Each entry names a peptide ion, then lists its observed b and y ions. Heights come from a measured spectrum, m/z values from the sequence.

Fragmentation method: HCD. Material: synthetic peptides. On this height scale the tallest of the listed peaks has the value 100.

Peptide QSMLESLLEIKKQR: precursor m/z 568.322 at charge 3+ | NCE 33
	175.119 ... 19 "y1"
	216.098 ... 7 "b2"
	280.187 ... 4 "y4²⁺"
	303.178 ... 12 "y2"
	336.729 ... 13 "y5²⁺"
	347.138 ... 5 "b3"
	401.251 ... 9 "y6²⁺"
	431.272 ... 27 "y3"
	457.793 ... 21 "y7²⁺"
	514.335 ... 14 "y8²⁺"
	557.851 ... 74 "y9²⁺"
	559.367 ... 33 "y4"
	622.372 ... 100 "y10²⁺"
	672.452 ... 28 "y5"
	678.914 ... 58 "y11²⁺"
	744.434 ... 39 "y12²⁺"
	787.950 ... 13 "y13²⁺"
	801.494 ... 40 "y6"
	914.578 ... 26 "y7"
	1027.662 ... 4 "y8"
	1114.694 ... 5 "y9"
	1243.737 ... 6 "y10"

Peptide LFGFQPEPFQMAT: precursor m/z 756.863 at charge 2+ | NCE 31
	120.066 ... 40 "y1"
	191.103 ... 60 "y2"
	261.160 ... 70 "b2"
	318.181 ... 84 "b3"
	322.143 ... 24 "y3"
	593.308 ... 100 "b5"
	694.323 ... 44 "y6"
	819.404 ... 88 "b7"
	920.418 ... 19 "y8"
	1063.525 ... 71 "b9"
	1191.583 ... 69 "b10"

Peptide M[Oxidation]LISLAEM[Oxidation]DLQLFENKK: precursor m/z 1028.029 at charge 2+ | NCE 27
	261.127 ... 79 "b2"
	374.211 ... 100 "b3"
	461.243 ... 26 "b4"
	518.293 ... 43 "y4"
	665.362 ... 43 "y5"
	741.369 ... 25 "y12²⁺"
	778.446 ... 37 "y6"
	797.911 ... 24 "y13²⁺"
	841.427 ... 52 "y14²⁺"
	897.969 ... 36 "y15²⁺"
	906.504 ... 40 "y7"
	1134.615 ... 26 "y9"
	1281.651 ... 26 "y10"
	1410.693 ... 53 "y11"
	1481.730 ... 65 "y12"
	1537.764 ... 22 "b13"
	1681.847 ... 86 "y14"

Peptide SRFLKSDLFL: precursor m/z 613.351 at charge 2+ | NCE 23
	132.102 ... 4 "y1"
	244.140 ... 5 "b2"
	279.170 ... 34 "y2"
	391.209 ... 2 "b3"
	392.254 ... 4 "y3"
	417.727 ... 8 "b7²⁺"
	474.269 ... 27 "b8²⁺"
	504.293 ... 30 "b4"
	507.281 ... 1 "y4"
	547.803 ... 100 "b9²⁺"
	594.313 ... 2 "y5"
	632.388 ... 21 "b5"
	719.420 ... 5 "b6"
	722.408 ... 4 "y6"
	834.447 ... 18 "b7"
	947.531 ... 28 "b8"
	982.561 ... 4 "y8"
	1094.599 ... 2 "b9"

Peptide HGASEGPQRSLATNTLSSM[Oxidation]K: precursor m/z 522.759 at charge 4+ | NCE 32
	147.113 ... 24 "y1"
	195.088 ... 15 "b2"
	266.125 ... 9 "b3"
	291.152 ... 4 "y5²⁺"
	294.148 ... 10 "y2"
	381.180 ... 19 "y3"
	468.212 ... 100 "y4"
	503.246 ... 15 "b15³⁺"
	504.236 ... 19 "b10²⁺"
	539.221 ... 7 "b6"
	560.778 ... 42 "b11²⁺"
	581.296 ... 32 "y5"
	596.297 ... 76 "b12²⁺"
	646.821 ... 45 "b13²⁺"
	682.344 ... 14 "y6"
	703.842 ... 55 "b14²⁺"
	754.366 ... 23 "b15²⁺"

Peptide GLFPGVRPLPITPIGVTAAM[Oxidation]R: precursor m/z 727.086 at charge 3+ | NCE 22
	171.113 ... 1 "b2"
	175.119 ... 1 "y1"
	318.181 ... 9 "b3"
	322.154 ... 1 "y2"
	393.191 ... 6 "y3"
	464.229 ... 7 "y4"
	466.255 ... 100 "y9²⁺"
	516.779 ... 23 "y10²⁺"
	517.811 ... 2 "b10²⁺"
	565.276 ... 17 "y5"
	574.353 ... 2 "b11²⁺"
	621.847 ... 5 "y12²⁺"
	624.877 ... 26 "b12²⁺"
	664.345 ... 7 "y6"
	673.403 ... 6 "b13²⁺"
	721.366 ... 42 "y7"
	729.945 ... 8 "b14²⁺"
	758.456 ... 10 "b15²⁺"
	807.990 ... 9 "b16²⁺"
	834.450 ... 7 "y8"
	854.501 ... 1 "y16²⁺"
	858.514 ... 5 "b17²⁺"
	883.011 ... 2 "y17²⁺"
	931.538 ... 68 "y18²⁺"
	937.562 ... 5 "b9"
	1005.072 ... 3 "y19²⁺"
	1032.551 ... 6 "y10"
	1147.699 ... 11 "b11"
	1248.746 ... 42 "b12"

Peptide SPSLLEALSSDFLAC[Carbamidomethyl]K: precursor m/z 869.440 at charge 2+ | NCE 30
	147.113 ... 28 "y1"
	185.092 ... 27 "b2"
	272.124 ... 24 "b3"
	307.143 ... 43 "y2"
	378.181 ... 38 "y3"
	385.208 ... 31 "b4"
	491.265 ... 20 "y4"
	627.335 ... 18 "b6"
	638.333 ... 38 "y5"
	698.372 ... 35 "b7"
	840.392 ... 40 "y7"
	927.424 ... 100 "y8"
	1040.508 ... 75 "y9"
	1111.545 ... 65 "y10"
	1240.588 ... 70 "y11"
	1353.672 ... 34 "y12"

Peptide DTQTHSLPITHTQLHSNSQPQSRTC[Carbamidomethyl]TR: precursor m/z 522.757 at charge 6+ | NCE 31
	175.119 ... 9 "y1"
	217.082 ... 18 "b2"
	269.126 ... 3 "y4²⁺"
	335.835 ... 14 "y8³⁺"
	390.693 ... 11 "y6²⁺"
	454.722 ... 9 "y7²⁺"
	503.248 ... 100 "y8²⁺"
	520.243 ... 9 "y13³⁺"
	567.278 ... 13 "y9²⁺"
	610.794 ... 24 "y10²⁺"
	616.307 ... 5 "b11²⁺"
	634.306 ... 26 "y16³⁺"
	667.815 ... 12 "y11²⁺"
	679.993 ... 24 "y17³⁺"
	711.331 ... 37 "y12²⁺"
	713.675 ... 33 "y18³⁺"
	751.370 ... 12 "y19³⁺"
	779.861 ... 10 "y13²⁺"
	780.378 ... 12 "y6"
	783.721 ... 18 "y20³⁺"
	836.403 ... 6 "y14²⁺"
	900.432 ... 6 "y15²⁺"

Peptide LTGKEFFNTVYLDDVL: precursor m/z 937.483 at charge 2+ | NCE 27
	132.102 ... 4 "y1"
	215.139 ... 15 "b2"
	231.170 ... 36 "y2"
	346.197 ... 7 "y3"
	400.255 ... 8 "b4"
	461.224 ... 9 "y4"
	519.766 ... 18 "b9²⁺"
	529.298 ... 18 "b5"
	569.301 ... 19 "b10²⁺"
	574.308 ... 16 "y5"
	650.832 ... 21 "b11²⁺"
	676.366 ... 30 "b6"
	707.374 ... 10 "b12²⁺"
	737.372 ... 32 "y6"
	764.888 ... 12 "b13²⁺"
	822.401 ... 58 "b14²⁺"
	823.435 ... 28 "b7"
	836.440 ... 5 "y7"
	871.935 ... 10 "b15²⁺"
	937.478 ... 87 "b8"
	937.488 ... 87 "y8"
	1038.526 ... 21 "b9"
	1051.531 ... 4 "y9"
	1137.594 ... 100 "b10"
	1300.657 ... 42 "b11"
	1413.741 ... 18 "b12"
	1528.768 ... 8 "b13"
	1643.795 ... 15 "b14"

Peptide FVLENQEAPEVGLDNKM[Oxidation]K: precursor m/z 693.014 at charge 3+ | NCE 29
	147.113 ... 5 "y1"
	247.144 ... 100 "b2"
	294.148 ... 7 "y2"
	360.228 ... 19 "b3"
	411.213 ... 9 "y7²⁺"
	422.243 ... 2 "y3"
	460.747 ... 7 "y8²⁺"
	489.271 ... 6 "b4"
	525.268 ... 2 "y9²⁺"
	536.286 ... 16 "y4"
	573.795 ... 42 "y10²⁺"
	603.314 ... 2 "b5"
	609.313 ... 24 "y11²⁺"
	651.313 ... 12 "y5"
	673.835 ... 21 "y12²⁺"
	731.372 ... 5 "b6"
	737.864 ... 14 "y13²⁺"
	764.397 ... 7 "y6"
	794.885 ... 52 "y14²⁺"
	821.419 ... 38 "y7"
	859.407 ... 45 "y15²⁺"
	860.415 ... 18 "b7"
	915.949 ... 94 "y16²⁺"
	920.487 ... 14 "y8"
	931.452 ... 3 "b8"
	965.483 ... 9 "y17²⁺"
	965.964 ... 4 "b17²⁺"
	1049.530 ... 4 "y9"
	1146.582 ... 65 "y10"
	1217.620 ... 20 "y11"
	1346.662 ... 7 "y12"

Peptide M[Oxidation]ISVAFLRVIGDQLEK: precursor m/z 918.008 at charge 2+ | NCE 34
	147.113 ... 97 "y1"
	261.127 ... 100 "b2"
	276.155 ... 73 "y2"
	348.159 ... 51 "b3"
	389.239 ... 53 "y3"
	517.297 ... 69 "b9²⁺"
	517.298 ... 69 "y4"
	632.325 ... 12 "y5"
	659.380 ... 12 "y11²⁺"
	659.863 ... 7 "b12²⁺"
	689.346 ... 65 "y6"
	694.898 ... 15 "y12²⁺"
	723.892 ... 7 "b13²⁺"
	787.949 ... 36 "y14²⁺"
	802.430 ... 27 "y7"
	844.491 ... 10 "y15²⁺"
	901.499 ... 15 "y8"
	934.518 ... 12 "b8"
	1033.586 ... 22 "b9"
	1057.600 ... 23 "y9"
	1146.670 ... 22 "b10"
	1170.684 ... 25 "y10"
	1203.692 ... 10 "b11"
	1317.753 ... 46 "y11"
	1318.719 ... 73 "b12"
	1388.790 ... 64 "y12"
	1446.777 ... 33 "b13"
	1487.858 ... 26 "y13"
	1559.861 ... 11 "b14"
	1574.890 ... 59 "y14"
	1688.904 ... 11 "b15"

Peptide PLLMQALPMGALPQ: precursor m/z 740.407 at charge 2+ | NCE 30
	147.076 ... 17 "y1"
	211.144 ... 3 "b2"
	244.129 ... 100 "y2"
	324.228 ... 4 "b3"
	357.213 ... 5 "y3"
	455.269 ... 2 "b4"
	583.327 ... 6 "b5"
	654.364 ... 16 "b6"
	713.365 ... 6 "y7"
	767.448 ... 19 "b7"
	1052.563 ... 3 "b10"
	1123.600 ... 9 "b11"
	1236.684 ... 4 "b12"

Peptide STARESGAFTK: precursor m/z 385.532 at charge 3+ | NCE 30
	147.113 ... 64 "y1"
	189.087 ... 19 "b2"
	248.160 ... 41 "y2"
	395.229 ... 21 "y3"
	416.225 ... 5 "b4"
	448.235 ... 10 "y8²⁺"
	454.217 ... 3 "b9²⁺"
	466.266 ... 3 "y4"
	483.754 ... 100 "y9²⁺"
	523.287 ... 12 "y5"
	534.278 ... 41 "y10²⁺"
	545.268 ... 4 "b5"
	610.320 ... 10 "y6"
	689.321 ... 3 "b7"
	739.362 ... 4 "y7"

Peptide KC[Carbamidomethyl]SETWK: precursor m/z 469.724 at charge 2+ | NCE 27
	147.113 ... 36 "y1"
	289.133 ... 7 "b2"
	333.192 ... 16 "y2"
	376.165 ... 1 "b3"
	396.671 ... 1 "b6²⁺"
	405.676 ... 3 "y6²⁺"
	434.240 ... 12 "y3"
	505.208 ... 7 "b4"
	563.282 ... 4 "y4"
	606.255 ... 11 "b5"
	650.314 ... 38 "y5"
	792.334 ... 17 "b6"
	810.345 ... 100 "y6"